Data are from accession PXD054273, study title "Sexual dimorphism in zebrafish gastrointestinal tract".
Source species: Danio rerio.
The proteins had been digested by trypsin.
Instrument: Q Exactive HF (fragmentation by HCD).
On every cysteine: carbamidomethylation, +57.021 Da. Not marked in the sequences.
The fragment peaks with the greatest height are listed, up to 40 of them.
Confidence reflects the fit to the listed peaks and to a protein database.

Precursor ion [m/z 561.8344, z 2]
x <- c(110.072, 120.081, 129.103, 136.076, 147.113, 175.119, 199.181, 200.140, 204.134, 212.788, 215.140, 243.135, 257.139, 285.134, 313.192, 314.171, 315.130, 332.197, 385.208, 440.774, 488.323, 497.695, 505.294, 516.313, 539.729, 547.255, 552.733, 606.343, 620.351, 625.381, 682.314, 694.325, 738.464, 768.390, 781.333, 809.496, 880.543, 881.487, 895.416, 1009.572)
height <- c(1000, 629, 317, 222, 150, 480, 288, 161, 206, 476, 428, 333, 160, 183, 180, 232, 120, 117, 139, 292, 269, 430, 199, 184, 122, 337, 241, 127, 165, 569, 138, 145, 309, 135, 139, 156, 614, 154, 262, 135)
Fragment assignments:
ion	m/z
y1	175.119
y4	488.323
y5	625.381
y5++	313.192
y6	738.464
y7	809.496
y8	880.543
y8++	440.774
y9	1009.572
y9++	505.294
b2	243.135
b3	314.171
b4	385.208
a2	215.140
H immonium	110.072
Peptide call: LEAALHSLLR (confident, 99%)
Mods: none | Chemical formula: C50H87N15O14 | Bond coverage: 7 of 9 | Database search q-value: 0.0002 | From protein: Family with sequence similarity 49 member Bb (fam49bb, Q6NYL6) | Location: 100-109 | Organism: Danio rerio